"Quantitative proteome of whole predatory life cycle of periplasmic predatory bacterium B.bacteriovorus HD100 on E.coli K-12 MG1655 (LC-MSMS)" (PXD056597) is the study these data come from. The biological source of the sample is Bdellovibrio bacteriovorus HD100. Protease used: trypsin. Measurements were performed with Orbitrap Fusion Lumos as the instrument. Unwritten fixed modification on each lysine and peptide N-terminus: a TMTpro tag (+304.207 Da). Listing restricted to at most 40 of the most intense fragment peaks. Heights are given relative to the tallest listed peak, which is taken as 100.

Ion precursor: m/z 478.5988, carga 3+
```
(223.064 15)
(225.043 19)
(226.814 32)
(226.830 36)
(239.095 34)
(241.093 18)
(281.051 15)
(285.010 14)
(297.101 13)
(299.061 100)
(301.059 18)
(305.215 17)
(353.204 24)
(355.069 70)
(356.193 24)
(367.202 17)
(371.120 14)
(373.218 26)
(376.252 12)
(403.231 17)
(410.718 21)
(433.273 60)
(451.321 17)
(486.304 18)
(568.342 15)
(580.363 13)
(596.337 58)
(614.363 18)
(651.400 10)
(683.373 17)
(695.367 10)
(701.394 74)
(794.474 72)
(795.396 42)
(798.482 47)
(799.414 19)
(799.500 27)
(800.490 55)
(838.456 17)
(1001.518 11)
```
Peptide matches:
* QYHSQLPTR [confident]
Chemical formula: C57[13C]7H101N17[15N]2O18; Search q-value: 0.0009; Order taken from the database: P7-R9
Assignments: y6 701.394; b1 433.273; b2 596.337; y3 373.218; y3-NH3 356.193; b4^2 410.718; y4 486.304; y5 614.363; y7 838.456; intact tag 305.215; b3^2 367.202; a2 568.342; y8 1001.518